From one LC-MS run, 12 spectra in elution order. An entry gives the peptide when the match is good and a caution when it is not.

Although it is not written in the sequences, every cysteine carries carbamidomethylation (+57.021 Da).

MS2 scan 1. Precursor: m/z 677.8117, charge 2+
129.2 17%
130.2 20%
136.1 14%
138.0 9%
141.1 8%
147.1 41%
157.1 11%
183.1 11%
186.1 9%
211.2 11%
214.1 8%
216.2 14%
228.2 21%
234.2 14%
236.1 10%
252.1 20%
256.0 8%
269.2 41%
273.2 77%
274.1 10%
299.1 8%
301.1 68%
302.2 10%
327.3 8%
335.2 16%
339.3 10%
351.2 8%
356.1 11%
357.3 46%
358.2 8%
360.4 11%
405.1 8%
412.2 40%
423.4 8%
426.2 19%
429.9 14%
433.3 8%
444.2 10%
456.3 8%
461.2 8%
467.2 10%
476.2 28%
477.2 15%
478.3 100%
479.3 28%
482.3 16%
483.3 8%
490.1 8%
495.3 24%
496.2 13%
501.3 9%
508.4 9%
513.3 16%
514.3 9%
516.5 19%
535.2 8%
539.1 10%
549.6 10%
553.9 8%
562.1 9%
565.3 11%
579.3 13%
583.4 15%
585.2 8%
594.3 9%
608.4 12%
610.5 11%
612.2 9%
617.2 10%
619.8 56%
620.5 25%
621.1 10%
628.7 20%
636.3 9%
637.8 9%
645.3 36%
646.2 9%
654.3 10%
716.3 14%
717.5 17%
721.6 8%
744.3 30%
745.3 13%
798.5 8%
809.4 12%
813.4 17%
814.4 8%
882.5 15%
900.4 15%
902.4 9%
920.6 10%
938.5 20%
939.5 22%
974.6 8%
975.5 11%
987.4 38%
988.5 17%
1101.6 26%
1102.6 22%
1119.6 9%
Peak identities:
147.1	y1 +K
357.3	y3 +PL
301.1	b2 +HY
645.3	b5 +ETN
744.3	b6 +V
426.2	y4-98
1119.6	y10-98
412.2	b3-18
813.4	b7-18
900.4	b8-98
273.2	a2
513.3	b4-18 or y5-98
136.1	Y immonium
358.2	y3 iso1
646.2	b5 iso1
745.3	b6 iso1
Proposed peptide: HYETNVSS(ph)PLK, probability 70%; else HYETNVS(ph)SPLK, probability 25%
The doubt is over which residue is modified.

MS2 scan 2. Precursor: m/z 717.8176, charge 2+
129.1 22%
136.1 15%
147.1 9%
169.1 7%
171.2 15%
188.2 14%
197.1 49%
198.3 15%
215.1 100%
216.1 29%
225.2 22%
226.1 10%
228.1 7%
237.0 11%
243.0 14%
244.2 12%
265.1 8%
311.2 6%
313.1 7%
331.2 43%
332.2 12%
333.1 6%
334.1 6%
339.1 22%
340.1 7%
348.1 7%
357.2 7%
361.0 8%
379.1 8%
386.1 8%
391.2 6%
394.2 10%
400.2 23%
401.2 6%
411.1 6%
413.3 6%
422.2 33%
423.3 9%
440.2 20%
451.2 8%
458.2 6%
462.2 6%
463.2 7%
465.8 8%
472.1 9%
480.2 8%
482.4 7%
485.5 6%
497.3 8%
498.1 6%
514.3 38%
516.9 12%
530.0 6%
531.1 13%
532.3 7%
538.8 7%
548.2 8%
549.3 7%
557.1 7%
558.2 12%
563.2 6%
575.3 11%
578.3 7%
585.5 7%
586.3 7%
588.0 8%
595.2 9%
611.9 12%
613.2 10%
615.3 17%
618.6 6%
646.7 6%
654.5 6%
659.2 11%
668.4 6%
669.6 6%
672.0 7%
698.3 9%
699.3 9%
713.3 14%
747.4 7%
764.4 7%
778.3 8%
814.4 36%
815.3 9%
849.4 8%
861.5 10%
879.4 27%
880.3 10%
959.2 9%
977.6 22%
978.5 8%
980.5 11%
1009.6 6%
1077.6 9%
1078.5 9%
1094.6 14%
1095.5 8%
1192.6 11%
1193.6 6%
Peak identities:
147.1	y1 +K
331.2	y3 +PS
498.1	y4 +S(ph)
713.3	y6 +TN
814.4	y7 +T
1078.5	y9 +TY
1192.6	y10 +N
243.0	b2 +EI
357.2	b3 +N
458.2	b4 +T
129.1	y1-18
400.2	y4-98
514.3	y5-98
595.2	y5-17
615.3	y6-98
879.4	y8-98
980.5	y9-98
225.2	b2-18
339.1	b3-18
440.2	b4-18
215.1	a2
480.2	y4-18 or y8-18^2
136.1	Y immonium
401.2	y4-98 iso1
815.3	y7 iso1
880.3	y8-98 iso1
1193.6	y10 iso1
Proposed peptide: EINTYTTNS(ph)PSK, probability 85%; else EINTYTTNSPS(ph)K, probability 15%
The doubt is over which residue is modified.

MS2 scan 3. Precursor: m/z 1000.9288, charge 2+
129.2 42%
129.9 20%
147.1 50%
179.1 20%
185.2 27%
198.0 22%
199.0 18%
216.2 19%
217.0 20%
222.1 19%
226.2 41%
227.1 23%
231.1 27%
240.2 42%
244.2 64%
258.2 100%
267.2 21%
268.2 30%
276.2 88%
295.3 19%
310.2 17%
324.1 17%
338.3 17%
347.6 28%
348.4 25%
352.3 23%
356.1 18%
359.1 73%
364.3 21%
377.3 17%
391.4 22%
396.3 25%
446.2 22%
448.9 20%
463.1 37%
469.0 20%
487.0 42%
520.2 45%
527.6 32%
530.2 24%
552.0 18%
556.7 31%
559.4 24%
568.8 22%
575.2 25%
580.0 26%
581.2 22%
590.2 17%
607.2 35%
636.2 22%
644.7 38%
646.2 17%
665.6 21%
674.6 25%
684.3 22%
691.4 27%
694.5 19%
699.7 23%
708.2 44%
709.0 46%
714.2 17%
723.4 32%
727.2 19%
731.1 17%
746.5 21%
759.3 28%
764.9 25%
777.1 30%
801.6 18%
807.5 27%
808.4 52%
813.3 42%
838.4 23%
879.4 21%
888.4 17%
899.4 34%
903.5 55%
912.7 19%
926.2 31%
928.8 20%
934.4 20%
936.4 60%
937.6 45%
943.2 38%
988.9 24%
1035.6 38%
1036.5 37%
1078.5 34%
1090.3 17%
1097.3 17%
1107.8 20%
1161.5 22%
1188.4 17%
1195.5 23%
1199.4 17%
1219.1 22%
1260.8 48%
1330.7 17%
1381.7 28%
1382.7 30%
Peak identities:
147.1	y1 +K
276.2	y2 +E
520.2	y4 +ED
607.2	y5 +S
708.2	y6 +T
936.4	y8 +EV
1035.6	y9 +V
244.2	b2 +DQ
359.1	b3 +D
487.0	b4 +Q
590.2	y5-17
709.0	y13-98^2
1195.5	b11-98
216.2	a2
Proposed peptide: DQDQSS(ph)PKVEVTSEDEK, probability 65%; else DQDQS(ph)SPKVEVTSEDEK, probability 35%
The doubt is over which residue is modified.

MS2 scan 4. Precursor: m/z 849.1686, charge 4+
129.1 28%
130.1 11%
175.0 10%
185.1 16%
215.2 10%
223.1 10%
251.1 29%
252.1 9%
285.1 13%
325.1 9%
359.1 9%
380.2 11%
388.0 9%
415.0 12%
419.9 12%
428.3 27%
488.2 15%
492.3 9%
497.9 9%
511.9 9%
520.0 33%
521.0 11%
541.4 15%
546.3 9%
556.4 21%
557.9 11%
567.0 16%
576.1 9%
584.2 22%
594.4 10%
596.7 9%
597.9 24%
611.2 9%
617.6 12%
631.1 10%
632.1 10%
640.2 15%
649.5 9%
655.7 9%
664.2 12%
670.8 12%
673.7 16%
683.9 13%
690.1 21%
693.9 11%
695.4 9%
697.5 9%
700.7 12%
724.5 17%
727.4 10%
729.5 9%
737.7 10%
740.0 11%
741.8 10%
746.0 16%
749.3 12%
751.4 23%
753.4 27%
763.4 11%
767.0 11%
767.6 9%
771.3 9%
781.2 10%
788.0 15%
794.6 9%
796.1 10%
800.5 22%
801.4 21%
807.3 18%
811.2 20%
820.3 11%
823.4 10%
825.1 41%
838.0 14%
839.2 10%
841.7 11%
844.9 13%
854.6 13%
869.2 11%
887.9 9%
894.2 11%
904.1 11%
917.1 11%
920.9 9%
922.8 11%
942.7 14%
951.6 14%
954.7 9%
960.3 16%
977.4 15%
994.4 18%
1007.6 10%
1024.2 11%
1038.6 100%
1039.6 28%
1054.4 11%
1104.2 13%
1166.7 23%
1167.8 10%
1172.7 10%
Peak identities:
428.3	y4
556.4	y5 +K
1038.6	y10
520.0	y10^2
1166.7	y11 +K
904.1	y17^2
251.1	b2 +HL
546.3	b9^2
223.1	a2
825.1	p-98^4
1039.6	y10 iso1
1167.8	y11 iso1
Proposed peptide: HLSDNQS(ph)TKS(ph)NTNADEIVIKPVTNAKPVGR, probability 25%; else HLSDNQST(ph)KS(ph)NTNADEIVIKPVTNAKPVGR, probability 15%; else HLSDNQS(ph)TKSNT(ph)NADEIVIKPVTNAKPVGR, probability 15%; else HLSDNQST(ph)KSNT(ph)NADEIVIKPVTNAKPVGR, probability 10%
The doubt is over which residue is modified.

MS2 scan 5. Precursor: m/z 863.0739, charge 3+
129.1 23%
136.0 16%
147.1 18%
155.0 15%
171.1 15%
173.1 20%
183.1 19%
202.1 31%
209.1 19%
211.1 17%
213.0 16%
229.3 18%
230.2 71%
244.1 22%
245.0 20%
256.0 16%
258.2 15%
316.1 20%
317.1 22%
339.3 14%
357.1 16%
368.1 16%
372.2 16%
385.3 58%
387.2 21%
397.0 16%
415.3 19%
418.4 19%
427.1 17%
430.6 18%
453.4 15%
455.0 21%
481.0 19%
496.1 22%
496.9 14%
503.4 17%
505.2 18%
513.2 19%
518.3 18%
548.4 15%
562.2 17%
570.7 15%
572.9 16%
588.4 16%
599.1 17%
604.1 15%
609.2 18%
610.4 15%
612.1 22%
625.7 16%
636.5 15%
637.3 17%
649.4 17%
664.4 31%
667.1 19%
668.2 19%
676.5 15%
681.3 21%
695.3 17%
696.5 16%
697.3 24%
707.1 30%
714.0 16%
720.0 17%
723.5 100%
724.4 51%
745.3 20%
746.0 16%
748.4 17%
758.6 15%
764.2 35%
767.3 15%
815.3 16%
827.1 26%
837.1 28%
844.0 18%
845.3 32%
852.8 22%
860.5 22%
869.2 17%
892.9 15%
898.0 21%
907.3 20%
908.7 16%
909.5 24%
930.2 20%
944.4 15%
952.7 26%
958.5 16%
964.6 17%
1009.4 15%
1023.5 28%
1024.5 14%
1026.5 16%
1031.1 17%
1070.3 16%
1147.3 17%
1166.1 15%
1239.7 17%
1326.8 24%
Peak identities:
385.3	y3 +PLR
513.2	y4 +K
723.5	y6 +PI
860.5	y7 +H
1023.5	y8 +Y
1239.7	y10 +SE
1326.8	y11 +S
745.3	y12^2 +Y
952.7	y16^2
1009.4	y17^2 +I
230.2	b2 +ND
317.1	b3 +S
213.0	b2-17
815.3	b15-98^2
202.1	a2
136.0	Y immonium
724.4	y6 iso1
1024.5	y8 iso1
Proposed peptide: NDSSS(ph)ISNNVYSSEYHPIKPLR, probability 40%; else NDSS(ph)SISNNVYSSEYHPIKPLR, probability 30%; else NDS(ph)SSISNNVYSSEYHPIKPLR, probability 15%; else NDSSSIS(ph)NNVYSSEYHPIKPLR, probability 10%
The doubt is over which residue is modified.

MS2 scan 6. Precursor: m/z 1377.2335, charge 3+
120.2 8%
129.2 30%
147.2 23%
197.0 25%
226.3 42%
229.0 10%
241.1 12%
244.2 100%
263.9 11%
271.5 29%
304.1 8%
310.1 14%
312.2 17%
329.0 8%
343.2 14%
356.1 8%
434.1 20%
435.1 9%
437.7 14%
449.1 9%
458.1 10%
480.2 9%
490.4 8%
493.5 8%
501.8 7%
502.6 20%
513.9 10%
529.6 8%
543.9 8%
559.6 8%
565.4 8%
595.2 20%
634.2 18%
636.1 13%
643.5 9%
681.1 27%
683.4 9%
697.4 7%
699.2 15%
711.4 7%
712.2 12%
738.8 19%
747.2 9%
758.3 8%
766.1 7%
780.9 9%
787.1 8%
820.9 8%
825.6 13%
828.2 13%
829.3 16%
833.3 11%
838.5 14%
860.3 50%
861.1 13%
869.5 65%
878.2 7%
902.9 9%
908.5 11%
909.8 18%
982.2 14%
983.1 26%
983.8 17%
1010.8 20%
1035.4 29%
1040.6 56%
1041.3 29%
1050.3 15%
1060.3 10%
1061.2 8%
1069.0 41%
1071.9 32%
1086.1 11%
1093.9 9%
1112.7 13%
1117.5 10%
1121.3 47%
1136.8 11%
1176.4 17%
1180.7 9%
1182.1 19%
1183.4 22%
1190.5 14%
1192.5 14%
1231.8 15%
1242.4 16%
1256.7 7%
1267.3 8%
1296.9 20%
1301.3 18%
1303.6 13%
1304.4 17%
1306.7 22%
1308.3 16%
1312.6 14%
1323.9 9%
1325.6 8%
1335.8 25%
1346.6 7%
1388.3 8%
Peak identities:
147.2	y1 +K
244.2	y2 +P
343.2	y3 +V
529.6	y5 +AD
1325.6	y33^3
711.4	b6
983.1	b16^2
1040.6	b17^2 +D
1069.0	b18^2 +G
226.3	y2-18
480.2	b4-17
129.2	a1 or y1-18
Proposed peptide: RNPELTRGEYYNQDNNDGLEEDES(ph)ES(ph)EQEADVPK, probability 80%

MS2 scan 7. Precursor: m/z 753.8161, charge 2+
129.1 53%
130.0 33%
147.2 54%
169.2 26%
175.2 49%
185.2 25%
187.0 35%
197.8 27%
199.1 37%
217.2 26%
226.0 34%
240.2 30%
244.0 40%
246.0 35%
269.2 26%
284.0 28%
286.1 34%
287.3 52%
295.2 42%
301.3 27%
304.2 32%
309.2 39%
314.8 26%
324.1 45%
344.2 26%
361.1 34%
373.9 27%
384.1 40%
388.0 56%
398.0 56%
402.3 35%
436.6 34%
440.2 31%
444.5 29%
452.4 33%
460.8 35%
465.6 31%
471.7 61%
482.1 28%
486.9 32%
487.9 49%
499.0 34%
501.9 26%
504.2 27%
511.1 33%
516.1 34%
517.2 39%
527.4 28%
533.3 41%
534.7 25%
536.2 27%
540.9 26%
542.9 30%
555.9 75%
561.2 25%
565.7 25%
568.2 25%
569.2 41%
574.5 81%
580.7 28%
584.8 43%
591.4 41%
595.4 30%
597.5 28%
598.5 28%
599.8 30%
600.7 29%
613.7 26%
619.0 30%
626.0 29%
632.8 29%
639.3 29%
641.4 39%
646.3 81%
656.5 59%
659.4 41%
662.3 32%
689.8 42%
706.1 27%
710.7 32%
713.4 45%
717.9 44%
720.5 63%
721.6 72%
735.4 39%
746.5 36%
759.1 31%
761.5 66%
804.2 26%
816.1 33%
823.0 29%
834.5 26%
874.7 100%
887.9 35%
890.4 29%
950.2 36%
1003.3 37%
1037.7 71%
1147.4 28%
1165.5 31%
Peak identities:
175.2	y1 +R
304.2	y2 +E
533.3	y4 +ND
646.3	y5 +L
761.5	y6 +D
874.7	y7 +I
1037.7	y8 +Y
1165.5	y9 +Q
710.7	y11^2 +S(ph)S
244.0	b3-98
324.1	b3-18
Proposed peptide: SS(ph)SQYIDLNDER, probability 60%; else S(ph)SSQYIDLNDER, probability 30%; else SSS(ph)QYIDLNDER, probability 10%
The doubt is over which residue is modified.

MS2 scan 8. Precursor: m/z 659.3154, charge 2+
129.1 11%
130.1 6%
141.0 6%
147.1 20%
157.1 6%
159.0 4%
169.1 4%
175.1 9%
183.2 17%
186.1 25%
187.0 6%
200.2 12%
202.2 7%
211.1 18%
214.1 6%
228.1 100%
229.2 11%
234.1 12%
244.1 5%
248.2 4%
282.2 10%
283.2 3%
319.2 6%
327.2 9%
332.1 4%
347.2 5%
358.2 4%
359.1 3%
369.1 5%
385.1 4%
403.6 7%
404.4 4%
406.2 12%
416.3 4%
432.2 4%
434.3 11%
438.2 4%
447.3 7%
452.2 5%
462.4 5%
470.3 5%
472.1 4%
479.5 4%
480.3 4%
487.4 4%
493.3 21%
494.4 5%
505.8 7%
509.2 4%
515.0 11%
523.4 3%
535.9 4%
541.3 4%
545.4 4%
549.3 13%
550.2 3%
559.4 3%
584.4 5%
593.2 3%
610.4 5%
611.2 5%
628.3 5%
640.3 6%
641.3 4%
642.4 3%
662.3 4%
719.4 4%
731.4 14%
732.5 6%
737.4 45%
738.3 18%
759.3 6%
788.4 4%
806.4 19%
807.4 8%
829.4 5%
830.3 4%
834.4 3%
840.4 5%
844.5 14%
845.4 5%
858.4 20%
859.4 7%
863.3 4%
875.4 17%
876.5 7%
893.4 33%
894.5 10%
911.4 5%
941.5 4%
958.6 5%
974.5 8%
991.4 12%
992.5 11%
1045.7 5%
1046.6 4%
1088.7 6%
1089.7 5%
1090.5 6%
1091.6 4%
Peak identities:
147.1	y1 +K
248.2	y2 +T
319.2	y3 +A
406.2	y4 +S
493.3	y5 +S
640.3	y6 +F
737.4	y7 +P
991.4	y9 +SS(ph)
1090.5	y10 +V
228.1	b2 +IN
327.2	b3 +V
129.1	y1-18
719.4	y7-18
806.4	y8-98
893.4	y9-98
211.1	b2-17
200.2	a2
494.4	y5 iso1
738.3	y7 iso1
894.5	y9-98 iso1
1091.6	y10 iso1
Proposed peptide: INVSS(ph)PFSSATK, probability 95%

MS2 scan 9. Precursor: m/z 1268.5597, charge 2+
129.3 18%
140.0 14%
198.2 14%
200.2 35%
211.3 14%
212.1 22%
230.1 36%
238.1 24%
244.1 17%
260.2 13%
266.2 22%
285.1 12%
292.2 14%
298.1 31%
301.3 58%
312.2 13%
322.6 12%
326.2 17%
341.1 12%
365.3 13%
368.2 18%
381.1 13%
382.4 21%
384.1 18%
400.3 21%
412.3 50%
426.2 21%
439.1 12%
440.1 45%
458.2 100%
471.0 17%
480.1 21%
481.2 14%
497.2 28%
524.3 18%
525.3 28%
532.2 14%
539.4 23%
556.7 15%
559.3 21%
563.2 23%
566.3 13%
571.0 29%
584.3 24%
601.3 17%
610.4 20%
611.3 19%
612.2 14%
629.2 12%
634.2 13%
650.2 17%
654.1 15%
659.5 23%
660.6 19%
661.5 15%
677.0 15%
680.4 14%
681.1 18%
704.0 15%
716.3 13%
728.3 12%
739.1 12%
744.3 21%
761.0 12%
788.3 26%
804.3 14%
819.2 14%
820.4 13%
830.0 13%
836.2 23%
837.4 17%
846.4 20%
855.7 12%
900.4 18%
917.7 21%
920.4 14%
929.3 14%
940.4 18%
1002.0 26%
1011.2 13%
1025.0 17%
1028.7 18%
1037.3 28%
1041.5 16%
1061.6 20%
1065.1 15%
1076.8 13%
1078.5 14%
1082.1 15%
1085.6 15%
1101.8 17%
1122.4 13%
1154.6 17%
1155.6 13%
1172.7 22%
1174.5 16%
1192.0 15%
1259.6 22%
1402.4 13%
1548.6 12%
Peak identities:
260.2	y2 +IK
458.2	y4 +PT
659.5	y6 +NS
788.3	y7 +E
230.1	b2 +QT
301.3	b3 +A
629.2	b6 +QLS
900.4	y8-17
1085.6	y10-98
1172.7	y11-98
212.1	b2-18
412.3	b4-17
524.3	b5-18
525.3	b5-17
601.3	a6
Proposed peptide: QTAQLSNEFCSSS(ph)VEENSPTIK, probability 55%; else QTAQLSNEFCSS(ph)SVEENSPTIK, probability 25%; else QTAQLSNEFCS(ph)SSVEENSPTIK, probability 10%; else QTAQLSNEFCSSSVEENS(ph)PTIK, probability 5%
The doubt is over which residue is modified.

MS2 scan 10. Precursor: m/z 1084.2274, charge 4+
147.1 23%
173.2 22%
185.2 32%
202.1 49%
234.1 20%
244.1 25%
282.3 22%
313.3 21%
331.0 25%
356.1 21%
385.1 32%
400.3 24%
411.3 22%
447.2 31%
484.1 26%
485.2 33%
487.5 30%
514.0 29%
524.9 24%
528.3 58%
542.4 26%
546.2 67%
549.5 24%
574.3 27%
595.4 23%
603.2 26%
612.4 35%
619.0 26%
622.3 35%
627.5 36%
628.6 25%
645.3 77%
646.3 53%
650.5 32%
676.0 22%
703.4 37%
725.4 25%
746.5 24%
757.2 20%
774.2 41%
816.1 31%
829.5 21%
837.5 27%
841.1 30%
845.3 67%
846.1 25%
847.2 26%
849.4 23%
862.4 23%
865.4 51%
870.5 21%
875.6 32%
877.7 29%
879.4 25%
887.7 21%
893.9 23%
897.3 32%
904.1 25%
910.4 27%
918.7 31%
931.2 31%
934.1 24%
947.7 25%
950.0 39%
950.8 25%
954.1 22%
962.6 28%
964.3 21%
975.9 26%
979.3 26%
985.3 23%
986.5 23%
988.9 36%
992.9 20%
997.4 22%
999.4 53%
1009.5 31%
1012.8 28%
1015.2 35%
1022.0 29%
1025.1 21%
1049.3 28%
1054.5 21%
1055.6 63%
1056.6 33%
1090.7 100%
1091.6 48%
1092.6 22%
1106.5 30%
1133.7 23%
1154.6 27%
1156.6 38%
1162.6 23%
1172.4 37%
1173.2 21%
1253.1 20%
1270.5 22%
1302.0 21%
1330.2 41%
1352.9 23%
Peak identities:
147.1	y1 +K
234.1	y2 +S
447.2	y4 +NV
645.3	y6 +PT
845.3	y8 +AE
1055.6	y10 +PL
528.3	y10^2
1156.6	y11 +T
829.5	y15^2
1025.1	y29^3
202.1	b2 +SN
1330.2	b25-18^2
1056.6	y10 iso1
Proposed peptide: SNESLDDNEEEDGVTGTTTEDVT(ph)GTSREETPLAEPTNVSK, probability 40%; else SNESLDDNEEEDGVTGTTTEDVTGT(ph)SREETPLAEPTNVSK, probability 35%; else SNESLDDNEEEDGVTGTTTEDVTGTS(ph)REETPLAEPTNVSK, probability 10%; else SNESLDDNEEEDGVTGTTTEDVTGTSREET(ph)PLAEPTNVSK, probability 5%
The doubt is over which residue is modified.

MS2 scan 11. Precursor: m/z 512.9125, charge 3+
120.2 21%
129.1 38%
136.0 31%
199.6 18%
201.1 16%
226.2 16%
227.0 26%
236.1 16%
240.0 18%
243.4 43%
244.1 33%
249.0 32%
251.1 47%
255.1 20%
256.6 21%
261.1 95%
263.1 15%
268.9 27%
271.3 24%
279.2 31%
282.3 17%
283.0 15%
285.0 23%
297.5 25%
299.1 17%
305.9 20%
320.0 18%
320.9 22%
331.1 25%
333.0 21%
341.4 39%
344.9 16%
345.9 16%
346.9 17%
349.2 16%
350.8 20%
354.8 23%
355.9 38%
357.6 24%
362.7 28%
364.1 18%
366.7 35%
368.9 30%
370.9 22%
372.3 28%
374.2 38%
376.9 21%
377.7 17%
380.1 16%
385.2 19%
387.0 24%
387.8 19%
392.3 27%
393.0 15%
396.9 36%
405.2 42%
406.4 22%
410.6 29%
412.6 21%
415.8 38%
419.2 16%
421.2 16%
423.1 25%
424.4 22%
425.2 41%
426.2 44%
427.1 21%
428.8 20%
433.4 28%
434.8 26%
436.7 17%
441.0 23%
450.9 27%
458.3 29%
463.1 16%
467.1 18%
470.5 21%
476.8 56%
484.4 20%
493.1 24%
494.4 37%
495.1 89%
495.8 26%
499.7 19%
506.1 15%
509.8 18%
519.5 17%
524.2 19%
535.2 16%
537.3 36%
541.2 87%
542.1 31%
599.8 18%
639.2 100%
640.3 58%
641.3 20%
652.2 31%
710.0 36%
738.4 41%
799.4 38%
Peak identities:
261.1	y2 +NK
374.2	y3 +I
537.3	y4 +Y
652.2	y5 +D
799.4	y6 +F
425.2	b3 +S(ph)RT
524.2	b4 +V
738.4	b6 +DV
129.1	y1-18
271.3	b5-98^2
639.2	b5 or b10^2
136.0	Y immonium
Proposed peptide: S(ph)RTVDVFDYINK, probability 75%; else SRT(ph)VDVFDYINK, probability 25%
The doubt is over which residue is modified.

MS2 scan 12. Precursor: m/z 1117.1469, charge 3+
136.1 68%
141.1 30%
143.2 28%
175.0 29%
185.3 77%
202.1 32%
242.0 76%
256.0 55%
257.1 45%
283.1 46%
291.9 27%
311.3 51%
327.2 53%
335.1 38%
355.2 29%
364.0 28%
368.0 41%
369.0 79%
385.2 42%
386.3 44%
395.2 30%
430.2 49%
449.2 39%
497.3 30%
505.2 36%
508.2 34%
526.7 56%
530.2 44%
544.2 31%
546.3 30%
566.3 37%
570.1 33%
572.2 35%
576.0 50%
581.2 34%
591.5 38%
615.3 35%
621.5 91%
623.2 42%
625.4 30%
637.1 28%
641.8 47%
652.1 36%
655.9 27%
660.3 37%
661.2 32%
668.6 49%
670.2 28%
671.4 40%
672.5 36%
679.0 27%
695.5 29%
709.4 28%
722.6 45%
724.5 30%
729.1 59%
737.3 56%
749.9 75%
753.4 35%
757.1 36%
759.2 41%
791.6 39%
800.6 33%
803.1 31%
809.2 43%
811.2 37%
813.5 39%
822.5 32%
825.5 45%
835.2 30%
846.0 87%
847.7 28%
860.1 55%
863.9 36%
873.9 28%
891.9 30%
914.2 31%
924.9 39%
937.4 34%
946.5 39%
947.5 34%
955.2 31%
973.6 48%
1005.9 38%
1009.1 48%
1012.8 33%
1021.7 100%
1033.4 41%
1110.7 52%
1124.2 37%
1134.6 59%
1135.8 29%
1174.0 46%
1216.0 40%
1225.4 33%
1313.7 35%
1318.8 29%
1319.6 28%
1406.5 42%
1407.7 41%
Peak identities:
175.0	y1 +R
385.2	y3 +PL
570.1	y5 +AN
671.4	y6 +T
946.5	y9 +TSS
1033.4	y10 +S
1134.6	y11 +T
1406.5	y14 +SNA
753.4	y15^2 +V
924.9	y18^2 +NNN
311.3	b2 +FY
637.1	b10^2
873.9	b15-98^2
283.1	a2
136.1	Y immonium
1135.8	y11 iso1
1407.7	y14 iso1
Proposed peptide: FYSYADMLS(ph)DDNNNNVSNATSTSSTANPLR, probability 50%; else FYS(ph)YADMLSDDNNNNVSNATSTSSTANPLR, probability 35%
The doubt is over which residue is modified.

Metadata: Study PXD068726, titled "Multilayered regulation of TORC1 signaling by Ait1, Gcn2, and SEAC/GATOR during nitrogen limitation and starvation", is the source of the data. The biological source of the sample is Saccharomyces cerevisiae. Peptides were generated by digestion with trypsin. The mass spectrometer was Orbitrap Fusion Lumos. Low-resolution MS/MS; allow 0.5 m/z on fragment masses.